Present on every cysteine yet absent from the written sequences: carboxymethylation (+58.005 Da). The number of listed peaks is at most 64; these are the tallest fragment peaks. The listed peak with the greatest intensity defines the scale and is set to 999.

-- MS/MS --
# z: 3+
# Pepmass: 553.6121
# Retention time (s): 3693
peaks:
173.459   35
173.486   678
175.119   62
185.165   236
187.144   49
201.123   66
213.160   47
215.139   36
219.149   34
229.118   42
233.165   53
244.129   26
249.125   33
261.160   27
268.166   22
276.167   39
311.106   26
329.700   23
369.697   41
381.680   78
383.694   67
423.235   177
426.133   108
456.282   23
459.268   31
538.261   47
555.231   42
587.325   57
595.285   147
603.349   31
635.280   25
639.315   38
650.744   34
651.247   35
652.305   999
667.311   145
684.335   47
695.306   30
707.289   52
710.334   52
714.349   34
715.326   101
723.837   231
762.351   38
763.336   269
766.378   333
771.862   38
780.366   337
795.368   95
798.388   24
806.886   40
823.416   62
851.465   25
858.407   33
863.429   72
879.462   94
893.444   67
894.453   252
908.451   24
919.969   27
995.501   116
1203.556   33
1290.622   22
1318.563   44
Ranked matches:
  VIKDFM(diox)IQGGDFTR (confidence 0.90)
Mods: dioxidation on M6
Monoisotopic mass: 1657.8134 Da
Mass error: +0.6 ppm
Intensity explained: 61%
Bond coverage: 12 of 13
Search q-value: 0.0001
Residues whose order the peaks leave open: V1-I2
What each peak is:
y1 175.119
y2 276.167
y3 423.235
y4 538.261
y5 595.285
y6 652.305
y7 780.366
y8 893.444
y10 1203.556
y11 1318.563
y12²⁺ 723.837
b2 213.160
b4 456.282
b5 603.349
b6 766.378
b6²⁺ 383.694
b7 879.462
y6-NH3 635.280
y7-H2O 762.351
y7-NH3 763.336
y7-H2O²⁺ 381.680
y12-NH3²⁺ 715.326
y13-NH3²⁺ 771.862
a2 185.165
a7 851.465
KD internal 244.129
FT internal 249.125
FM(diox) internal 311.106
DFM(diox) internal 426.133

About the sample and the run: This one is from Sus scrofa. The study compares the proteomes of decellularized extracellular matrix (dECM) biomaterials from two porcine tissue sources. Native vocal fold tissue, vocal fold dECM, and a commercial small intestinal submucosa dECM were each analysed in six runs. The sample: material: small intestinal submucosa; treatment: decellularized (commercial). Protein digestion was performed with trypsin. The spectra were recorded on Orbitrap Fusion.